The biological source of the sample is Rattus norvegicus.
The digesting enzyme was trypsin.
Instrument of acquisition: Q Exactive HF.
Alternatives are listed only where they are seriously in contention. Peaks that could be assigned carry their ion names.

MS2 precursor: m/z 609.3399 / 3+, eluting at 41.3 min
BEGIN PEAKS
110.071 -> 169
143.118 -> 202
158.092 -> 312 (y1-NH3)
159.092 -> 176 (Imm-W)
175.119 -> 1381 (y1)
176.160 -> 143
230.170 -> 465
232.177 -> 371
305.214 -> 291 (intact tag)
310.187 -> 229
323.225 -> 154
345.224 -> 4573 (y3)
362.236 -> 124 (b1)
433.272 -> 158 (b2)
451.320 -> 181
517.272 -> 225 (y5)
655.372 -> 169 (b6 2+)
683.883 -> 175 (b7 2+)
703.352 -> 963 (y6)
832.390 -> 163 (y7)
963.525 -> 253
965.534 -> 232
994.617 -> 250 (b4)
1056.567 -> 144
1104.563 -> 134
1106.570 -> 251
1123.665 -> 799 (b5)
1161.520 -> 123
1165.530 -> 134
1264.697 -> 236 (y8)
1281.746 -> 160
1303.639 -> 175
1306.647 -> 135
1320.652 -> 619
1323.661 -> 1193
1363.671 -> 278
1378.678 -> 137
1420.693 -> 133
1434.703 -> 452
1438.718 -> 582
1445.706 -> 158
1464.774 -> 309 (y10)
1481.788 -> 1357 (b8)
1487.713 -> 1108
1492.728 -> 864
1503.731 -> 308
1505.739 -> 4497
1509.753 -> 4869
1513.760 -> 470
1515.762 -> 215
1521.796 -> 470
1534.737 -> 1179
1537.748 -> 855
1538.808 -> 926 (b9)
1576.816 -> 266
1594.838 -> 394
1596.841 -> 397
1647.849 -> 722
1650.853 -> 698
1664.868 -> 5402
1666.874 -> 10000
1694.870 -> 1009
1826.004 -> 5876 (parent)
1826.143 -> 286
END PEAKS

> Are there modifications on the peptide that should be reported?
Yes. Modification(s): a TMTpro tag on the N-terminus and a TMTpro tag on K4.

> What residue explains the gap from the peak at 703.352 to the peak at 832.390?
Delta = 129.038; match: glutamate (E) (residue mass 129.043).

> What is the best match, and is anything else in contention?
1. (tmtpro)-GAEK(tmtpro)EWGDGIR (0.99)

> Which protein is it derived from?
Solute carrier family 12 member 7 (Slc12a7, Q5RK27), residues 656 to 666; number of other genes with the same peptide: 3.

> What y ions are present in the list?
y1, y3, y5, y6, y7, y8 and y10.